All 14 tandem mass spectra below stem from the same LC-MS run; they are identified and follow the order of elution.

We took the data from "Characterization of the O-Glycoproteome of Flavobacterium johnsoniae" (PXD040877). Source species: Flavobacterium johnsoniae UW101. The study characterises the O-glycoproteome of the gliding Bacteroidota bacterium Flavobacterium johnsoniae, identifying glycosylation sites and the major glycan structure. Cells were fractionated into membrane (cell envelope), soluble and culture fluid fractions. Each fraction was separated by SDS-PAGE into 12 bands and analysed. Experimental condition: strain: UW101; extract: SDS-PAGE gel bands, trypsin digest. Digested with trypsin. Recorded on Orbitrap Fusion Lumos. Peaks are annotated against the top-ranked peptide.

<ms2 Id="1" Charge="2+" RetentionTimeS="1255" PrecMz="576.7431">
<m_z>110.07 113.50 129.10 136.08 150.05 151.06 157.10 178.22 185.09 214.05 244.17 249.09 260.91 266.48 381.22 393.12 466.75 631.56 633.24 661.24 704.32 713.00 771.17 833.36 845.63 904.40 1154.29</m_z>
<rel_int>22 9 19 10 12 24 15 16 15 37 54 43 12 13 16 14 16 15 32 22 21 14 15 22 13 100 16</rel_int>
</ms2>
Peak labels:
244.17 → y2 +PK
381.22 → y3 +H
704.32 → y5 +C[+57.0215]Y
833.36 → y6 +E
904.40 → y7 +A
249.09 → b2 +TM[+15.9949]
129.10 → y1-H2O
185.09 → b2-CH4SO
110.07 → Imm-H
136.08 → Imm-Y
First choice: TM[+15.9949]AEC[+57.0215]YHPK
Estimated confidence: firm
Elemental formula: C48H73N13O16S2 | Bonds covered: 5 of 8 | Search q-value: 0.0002 | Residues whose order the peaks leave open: T1-M2, C5-Y6, P8-K9

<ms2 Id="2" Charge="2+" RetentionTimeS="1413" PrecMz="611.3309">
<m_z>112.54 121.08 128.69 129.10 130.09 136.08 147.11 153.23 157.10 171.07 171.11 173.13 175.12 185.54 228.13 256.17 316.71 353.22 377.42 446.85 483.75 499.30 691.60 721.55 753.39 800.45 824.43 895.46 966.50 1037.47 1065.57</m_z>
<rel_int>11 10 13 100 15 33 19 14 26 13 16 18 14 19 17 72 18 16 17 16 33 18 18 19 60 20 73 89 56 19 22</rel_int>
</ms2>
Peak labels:
147.11 → y1 +K
753.39 → y6
824.43 → y7 +A
895.46 → y8 +A
966.50 → y9 +A
483.75 → y9++
1065.57 → y10 +V
157.10 → b2 +GV
256.17 → b3 +V
130.09 → y1-NH3
129.10 → a2
171.11 → int(VA)
136.08 → Imm-Y
First choice: GVVAAASYEARK
Estimated confidence: firm
Elemental formula: C53H88N16O17 | Bonds covered: 6 of 11 | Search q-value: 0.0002 | Residues whose order the peaks leave open: G1-V2, S7-R11

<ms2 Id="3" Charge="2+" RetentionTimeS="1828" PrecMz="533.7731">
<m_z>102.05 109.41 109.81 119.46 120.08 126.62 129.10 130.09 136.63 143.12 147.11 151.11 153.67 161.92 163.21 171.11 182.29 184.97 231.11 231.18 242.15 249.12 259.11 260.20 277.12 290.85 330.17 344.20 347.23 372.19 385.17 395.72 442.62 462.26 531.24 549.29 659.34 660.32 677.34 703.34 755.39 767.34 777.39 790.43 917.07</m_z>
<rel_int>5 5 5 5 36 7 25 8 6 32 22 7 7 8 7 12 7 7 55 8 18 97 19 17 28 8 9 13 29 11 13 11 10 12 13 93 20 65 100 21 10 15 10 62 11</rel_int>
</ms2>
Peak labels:
147.11 → y1 +K
260.20 → y2 +L
347.23 → y3 +S
462.26 → y4 +D
549.29 → y5 +S
677.34 → y6 +Q
790.43 → y7 +I
395.72 → y7++
277.12 → b2 +EF
129.10 → y1-H2O
130.09 → y1-NH3
659.34 → y6-H2O
660.32 → y6-NH3
330.17 → y6-H2O++
259.11 → b2-H2O
372.19 → b3-H2O
102.05 → a1
249.12 → a2
242.15 → int(IQ)
120.08 → Imm-F
First choice: EFIQSDSLK
Estimated confidence: firm
Elemental formula: C47H75N11O17 | Bonds covered: 7 of 8 | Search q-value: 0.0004 | Residues whose order the peaks leave open: E1-F2

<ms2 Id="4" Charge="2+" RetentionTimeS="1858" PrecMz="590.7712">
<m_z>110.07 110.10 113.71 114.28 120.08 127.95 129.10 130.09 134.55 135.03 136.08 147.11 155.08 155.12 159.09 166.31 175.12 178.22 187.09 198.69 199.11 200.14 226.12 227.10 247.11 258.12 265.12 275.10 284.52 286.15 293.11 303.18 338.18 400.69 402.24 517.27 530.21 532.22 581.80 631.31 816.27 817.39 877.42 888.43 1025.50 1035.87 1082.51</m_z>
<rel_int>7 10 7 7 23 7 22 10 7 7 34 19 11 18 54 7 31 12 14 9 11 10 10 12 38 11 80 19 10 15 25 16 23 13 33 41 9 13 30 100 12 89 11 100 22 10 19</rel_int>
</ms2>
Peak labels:
175.12 → y1 +R
303.18 → y2 +Q
402.24 → y3 +V
517.27 → y4 +D
631.31 → y5 +N
817.39 → y6 +W
888.43 → y7 +A
293.11 → b2 +EY
286.15 → y2-NH3
400.69 → y6-NH3++
275.10 → b2-H2O
532.22 → b4-H2O
265.12 → a2
258.12 → int(AW)
136.08 → Imm-Y
159.09 → Imm-W
First choice: EYAWNDVQR
Estimated confidence: firm
Elemental formula: C52H73N15O17 | Bonds covered: 7 of 8 | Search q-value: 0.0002 | Residues whose order the peaks leave open: E1-Y2

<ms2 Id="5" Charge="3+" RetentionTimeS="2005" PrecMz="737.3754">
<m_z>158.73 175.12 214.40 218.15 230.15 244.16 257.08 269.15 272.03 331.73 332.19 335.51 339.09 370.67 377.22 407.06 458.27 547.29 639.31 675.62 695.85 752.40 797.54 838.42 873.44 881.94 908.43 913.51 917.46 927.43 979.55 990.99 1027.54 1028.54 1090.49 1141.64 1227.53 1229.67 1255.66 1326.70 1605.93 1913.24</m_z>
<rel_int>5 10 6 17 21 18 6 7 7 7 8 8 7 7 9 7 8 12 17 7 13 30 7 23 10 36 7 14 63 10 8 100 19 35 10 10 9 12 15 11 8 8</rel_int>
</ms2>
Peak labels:
175.12 → y1 +R
547.29 → y4 +SRE
639.31 → y11++
695.85 → y12++ +L
752.40 → y13++ +L
838.42 → y15++ +GD
881.94 → y16++ +S
917.46 → y17++ +A
990.99 → y18++ +F
230.15 → b2 +TK
377.22 → b3 +F
927.43 → y8-NH3
1090.49 → y9-NH3
First choice: TKFASGDLLAVYPANDSRER
Estimated confidence: good
Elemental formula: C96H152N28O32 | Bonds covered: 9 of 19 | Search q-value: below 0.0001 | Residues whose order the peaks leave open: T1-K2, G6-D7, A10-D16, S17-E19

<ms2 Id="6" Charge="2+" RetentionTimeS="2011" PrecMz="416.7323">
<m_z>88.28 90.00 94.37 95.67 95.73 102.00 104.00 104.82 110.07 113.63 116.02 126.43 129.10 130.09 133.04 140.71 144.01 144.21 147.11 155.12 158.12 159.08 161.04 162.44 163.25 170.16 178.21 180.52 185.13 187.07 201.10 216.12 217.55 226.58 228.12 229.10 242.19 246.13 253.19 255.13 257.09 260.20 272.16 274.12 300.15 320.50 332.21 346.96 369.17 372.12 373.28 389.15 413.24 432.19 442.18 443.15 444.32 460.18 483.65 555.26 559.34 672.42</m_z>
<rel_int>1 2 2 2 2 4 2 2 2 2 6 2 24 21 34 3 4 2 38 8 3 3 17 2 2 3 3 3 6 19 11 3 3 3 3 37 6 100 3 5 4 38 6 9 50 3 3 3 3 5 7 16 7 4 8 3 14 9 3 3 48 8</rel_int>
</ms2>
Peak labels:
147.11 → y1 +K
260.20 → y2 +L
373.28 → y3 +L
444.32 → y4 +A
559.34 → y5 +D
672.42 → y6 +I
274.12 → b2 +C[+57.0215]I
389.15 → b3 +D
460.18 → b4 +A
129.10 → y1-H2O
130.09 → y1-NH3
242.19 → y2-H2O
442.18 → b4-H2O
555.26 → b5-H2O
133.04 → a1
246.13 → a2
432.19 → a4
159.08 → int(DA-CO)
185.13 → int(AL)
187.07 → int(DA)
300.15 → int(IDA)
413.24 → int(IDAL)
First choice: C[+57.0215]IDALLK
Estimated confidence: firm
Elemental formula: C36H65N9O11S | Bonds covered: 6 of 6 | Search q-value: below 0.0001 | Residues whose order the peaks leave open: none

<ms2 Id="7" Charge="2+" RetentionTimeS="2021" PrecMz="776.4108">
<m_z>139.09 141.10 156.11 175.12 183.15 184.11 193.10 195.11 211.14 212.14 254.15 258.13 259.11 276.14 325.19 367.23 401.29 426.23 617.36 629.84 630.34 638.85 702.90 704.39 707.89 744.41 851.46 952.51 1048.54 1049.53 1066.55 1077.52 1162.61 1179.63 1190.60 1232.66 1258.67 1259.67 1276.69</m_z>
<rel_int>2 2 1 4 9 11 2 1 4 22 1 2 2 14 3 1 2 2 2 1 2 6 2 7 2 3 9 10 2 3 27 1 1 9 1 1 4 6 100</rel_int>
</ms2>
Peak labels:
175.12 → y1 +R
401.29 → y3 +LL
617.36 → y5 +SE
704.39 → y6 +S
851.46 → y7 +F
426.23 → y7++
952.51 → y8 +T
1066.55 → y9 +N
1179.63 → y10 +I
1276.69 → y11 +P
638.85 → y11++
702.90 → y12++ +K
276.14 → b2 +M[+15.9949]K
1048.54 → y9-H2O
1049.53 → y9-NH3
1162.61 → y10-NH3
1258.67 → y11-H2O
1259.67 → y11-NH3
629.84 → y11-H2O++
630.34 → y11-NH3++
212.14 → b2-CH4SO
258.13 → b2-H2O
259.11 → b2-NH3
744.41 → p-CH4SO++
183.15 → int(PI-CO)
211.14 → int(PI)
325.19 → int(PIN)
First choice: M[+15.9949]KPINTFSSELLR
Estimated confidence: firm
Elemental formula: C68H114N18O21S | Bonds covered: 10 of 12 | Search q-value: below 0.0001 | Residues whose order the peaks leave open: S9-E10

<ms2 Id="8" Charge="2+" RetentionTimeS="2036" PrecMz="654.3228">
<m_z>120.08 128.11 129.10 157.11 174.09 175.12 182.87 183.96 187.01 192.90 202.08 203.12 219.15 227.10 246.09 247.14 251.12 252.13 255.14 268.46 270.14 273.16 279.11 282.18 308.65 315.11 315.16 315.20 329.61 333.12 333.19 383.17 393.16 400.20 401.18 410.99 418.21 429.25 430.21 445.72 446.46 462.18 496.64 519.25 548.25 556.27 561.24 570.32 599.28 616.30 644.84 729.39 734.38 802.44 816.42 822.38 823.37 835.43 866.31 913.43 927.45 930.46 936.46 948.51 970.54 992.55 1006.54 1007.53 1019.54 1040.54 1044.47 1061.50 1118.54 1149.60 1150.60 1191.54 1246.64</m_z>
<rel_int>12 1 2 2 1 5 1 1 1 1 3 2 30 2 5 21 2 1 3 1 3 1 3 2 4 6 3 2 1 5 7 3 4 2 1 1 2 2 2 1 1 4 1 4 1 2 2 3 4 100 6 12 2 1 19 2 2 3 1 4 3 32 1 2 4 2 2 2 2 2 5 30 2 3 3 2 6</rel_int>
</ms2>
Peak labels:
175.12 → y1 +R
333.19 → y3 +GT
519.25 → y5 +GE
616.30 → y6 +P
308.65 → y6++
729.39 → y7 +I
816.42 → y8 +S
930.46 → y9 +N
1061.50 → y10 +M
247.14 → b2 +VF
157.11 → y1-H2O
599.28 → y6-NH3
400.20 → y8-NH3++
913.43 → y9-NH3
1044.47 → y10-NH3
1191.54 → y11-NH3
561.24 → b5-H2O
219.15 → a2
174.09 → int(NS-CO)
202.08 → int(NS)
246.09 → int(MN)
251.12 → int(FM-CO)
279.11 → int(FM)
315.11 → int(MNS-H2O)
315.16 → int(NSI)
333.12 → int(MNS)
393.16 → int(FMN)
120.08 → Imm-F
First choice: VFMNSIPGEGTR
Estimated confidence: firm
Elemental formula: C56H90N16O18S | Bonds covered: 8 of 11 | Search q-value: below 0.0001 | Residues whose order the peaks leave open: V1-F2, G8-E9, G10-T11

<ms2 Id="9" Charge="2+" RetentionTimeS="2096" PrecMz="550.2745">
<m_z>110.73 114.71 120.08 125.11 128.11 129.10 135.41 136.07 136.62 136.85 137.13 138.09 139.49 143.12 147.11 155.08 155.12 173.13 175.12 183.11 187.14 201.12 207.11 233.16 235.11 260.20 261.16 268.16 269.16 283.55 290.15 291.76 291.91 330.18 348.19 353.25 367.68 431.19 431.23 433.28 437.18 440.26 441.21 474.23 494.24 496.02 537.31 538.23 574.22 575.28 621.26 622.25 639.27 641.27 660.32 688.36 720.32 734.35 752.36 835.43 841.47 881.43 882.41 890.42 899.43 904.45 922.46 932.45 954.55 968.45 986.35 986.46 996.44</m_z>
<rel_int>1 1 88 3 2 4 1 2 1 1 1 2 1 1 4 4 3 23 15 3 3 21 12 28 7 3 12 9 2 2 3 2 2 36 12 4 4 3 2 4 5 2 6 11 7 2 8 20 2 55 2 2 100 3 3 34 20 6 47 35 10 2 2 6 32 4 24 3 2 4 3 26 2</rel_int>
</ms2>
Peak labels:
175.12 → y1 +R
290.15 → y2 +D
437.18 → y3 +M[+15.9949]
538.23 → y4 +T
639.27 → y5 +T
752.36 → y6 +L
899.43 → y7 +F
986.46 → y8 +S
201.12 → b2 +LS
348.19 → b3 +F
474.23 → y4-CH4SO
575.28 → y5-CH4SO
621.26 → y5-H2O
622.25 → y5-NH3
688.36 → y6-CH4SO
734.35 → y6-H2O
367.68 → y6-H2O++
835.43 → y7-CH4SO
882.41 → y7-NH3
441.21 → y7-H2O++
922.46 → y8-CH4SO
968.45 → y8-H2O
183.11 → b2-H2O
330.18 → b3-H2O
173.13 → a2
207.11 → int(SF-CO)
233.16 → int(FL-CO)
235.11 → int(SF)
261.16 → int(FL)
120.08 → Imm-F
First choice: LSFLTTM[+15.9949]DR
Estimated confidence: firm
Elemental formula: C47H78N12O16S | Bonds covered: 8 of 8 | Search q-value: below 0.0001 | Residues whose order the peaks leave open: none

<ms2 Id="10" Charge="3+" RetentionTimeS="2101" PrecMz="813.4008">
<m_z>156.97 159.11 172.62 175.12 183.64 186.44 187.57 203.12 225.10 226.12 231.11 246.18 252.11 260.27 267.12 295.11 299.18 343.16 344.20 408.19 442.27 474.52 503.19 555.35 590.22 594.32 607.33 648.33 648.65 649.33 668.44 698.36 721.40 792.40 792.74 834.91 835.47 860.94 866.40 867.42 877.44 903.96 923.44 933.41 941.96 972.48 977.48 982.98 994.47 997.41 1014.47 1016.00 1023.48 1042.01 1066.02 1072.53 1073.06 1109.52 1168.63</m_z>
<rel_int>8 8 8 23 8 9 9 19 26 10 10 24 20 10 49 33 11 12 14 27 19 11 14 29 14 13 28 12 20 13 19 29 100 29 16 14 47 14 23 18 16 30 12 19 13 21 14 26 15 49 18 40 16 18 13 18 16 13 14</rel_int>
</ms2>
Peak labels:
246.18 → y2 +VK
594.32 → y6
835.47 → y9 +GAL
721.40 → y14++
903.96 → y17++ +SYD
972.48 → y18++ +H
1016.00 → y19++ +S
295.11 → b2 +M[+15.9949]F
408.19 → b3 +L
997.41 → b8
866.40 → b15++
1023.48 → b19++
231.11 → b2-CH4SO
344.20 → b3-CH4SO
933.41 → b8-CH4SO
1014.47 → b19-H2O++
267.12 → a2
225.10 → int(SH)
343.16 → int(VDGA)
503.19 → int(HSYD)
First choice: M[+15.9949]FLSHSYDHRVVDGALGGSFVK
Estimated confidence: good
Elemental formula: C109H164N30O32S | Bonds covered: 10 of 21 | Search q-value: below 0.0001 | Residues whose order the peaks leave open: M1-F2, S6-D8, H9-D13, G14-A15, G17-S19, V21-K22

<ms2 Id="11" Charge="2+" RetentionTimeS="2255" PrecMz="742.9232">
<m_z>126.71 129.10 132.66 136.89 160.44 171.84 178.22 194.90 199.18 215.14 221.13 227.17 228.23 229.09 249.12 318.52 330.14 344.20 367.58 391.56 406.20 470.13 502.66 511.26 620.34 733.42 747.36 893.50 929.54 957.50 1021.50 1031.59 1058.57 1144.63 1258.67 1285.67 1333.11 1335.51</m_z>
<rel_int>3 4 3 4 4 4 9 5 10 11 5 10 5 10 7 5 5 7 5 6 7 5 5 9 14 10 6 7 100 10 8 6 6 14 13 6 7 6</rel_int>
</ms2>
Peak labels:
406.20 → y4
620.34 → y6 +TI
733.42 → y7 +I
929.54 → y9 +PV
1144.63 → y11 +NT
1258.67 → y12 +N
227.17 → b2 +IL
199.18 → a2
215.14 → int(IT)
229.09 → int(NN)
330.14 → int(NNT)
First choice: ILNNTPVITISGSR
Estimated confidence: good
Elemental formula: C64H113N19O21 | Bonds covered: 6 of 13 | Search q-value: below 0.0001 | Residues whose order the peaks leave open: N4-T5, P6-V7, T9-I10, S11-R14

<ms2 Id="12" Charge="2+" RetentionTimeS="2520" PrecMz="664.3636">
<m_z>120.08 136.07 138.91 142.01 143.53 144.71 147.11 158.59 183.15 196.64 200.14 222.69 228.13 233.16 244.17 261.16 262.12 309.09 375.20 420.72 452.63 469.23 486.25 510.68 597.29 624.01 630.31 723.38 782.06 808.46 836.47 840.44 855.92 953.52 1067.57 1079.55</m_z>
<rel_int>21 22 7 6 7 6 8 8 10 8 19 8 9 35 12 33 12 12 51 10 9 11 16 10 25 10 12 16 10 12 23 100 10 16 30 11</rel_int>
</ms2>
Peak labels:
147.11 → y1 +K
244.17 → y2 +P
630.31 → y5 +EEQ
840.44 → y7 +PI
420.72 → y7++
953.52 → y8 +L
1067.57 → y9 +N
261.16 → b2 +LF
375.20 → b3 +N
233.16 → a2
200.14 → int(NL-CO)
228.13 → int(NL)
262.12 → int(FN)
469.23 → int(PIEE)
597.29 → int(PIEEQ)
120.08 → Imm-F
First choice: LFNLPIEEQPK
Estimated confidence: firm
Elemental formula: C62H98N14O18 | Bonds covered: 6 of 10 | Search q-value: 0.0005 | Residues whose order the peaks leave open: L1-F2, P5-I6, E7-Q9

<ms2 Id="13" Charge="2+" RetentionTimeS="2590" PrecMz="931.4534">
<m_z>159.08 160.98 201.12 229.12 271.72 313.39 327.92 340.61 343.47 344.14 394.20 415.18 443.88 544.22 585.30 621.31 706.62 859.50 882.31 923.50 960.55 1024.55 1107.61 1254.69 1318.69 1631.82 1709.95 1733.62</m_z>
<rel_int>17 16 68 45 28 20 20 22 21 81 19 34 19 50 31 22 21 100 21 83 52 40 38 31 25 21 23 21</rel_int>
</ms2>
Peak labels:
923.50 → y8
1024.55 → y9 +T
1318.69 → y11 +FF
229.12 → b2 +DL
344.14 → b3 +D
415.18 → b4 +A
544.22 → b5 +E
859.50 → y8-CH4SO
960.55 → y9-CH4SO
1107.61 → y10-CH4SO
1254.69 → y11-CH4SO
201.12 → a2
First choice: DLDAEFFTPAGM[+15.9949]YIKK
Estimated confidence: good
Elemental formula: C86H128N18O26S | Bonds covered: 6 of 15 | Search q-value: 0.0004 | Residues whose order the peaks leave open: D1-L2, P9-K16

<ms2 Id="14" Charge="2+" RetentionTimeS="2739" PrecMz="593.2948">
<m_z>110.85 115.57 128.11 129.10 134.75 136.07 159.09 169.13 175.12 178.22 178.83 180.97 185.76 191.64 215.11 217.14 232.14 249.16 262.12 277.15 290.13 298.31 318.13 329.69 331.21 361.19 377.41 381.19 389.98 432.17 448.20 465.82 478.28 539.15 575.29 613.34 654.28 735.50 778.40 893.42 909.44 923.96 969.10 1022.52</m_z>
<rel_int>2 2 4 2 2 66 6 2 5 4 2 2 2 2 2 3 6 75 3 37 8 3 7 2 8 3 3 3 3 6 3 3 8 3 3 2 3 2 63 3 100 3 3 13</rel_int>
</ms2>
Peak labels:
175.12 → y1 +R
232.14 → y2 +G
331.21 → y3 +V
478.28 → y4 +F
778.40 → y6 +WN
909.44 → y7 +M
1022.52 → y8 +L
277.15 → b2 +YL
215.11 → y2-NH3
575.29 → y5-NH3
381.19 → y6-NH3++
249.16 → a2
262.12 → int(NF)
290.13 → int(MW-CO)
318.13 → int(MW)
361.19 → int(NFV)
432.17 → int(MWN)
448.20 → int(WNF)
136.07 → Imm-Y
159.09 → Imm-W
First choice: YLMWNFVGR
Estimated confidence: firm
Elemental formula: C57H80N14O12S | Bonds covered: 7 of 8 | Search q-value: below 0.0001 | Residues whose order the peaks leave open: W4-N5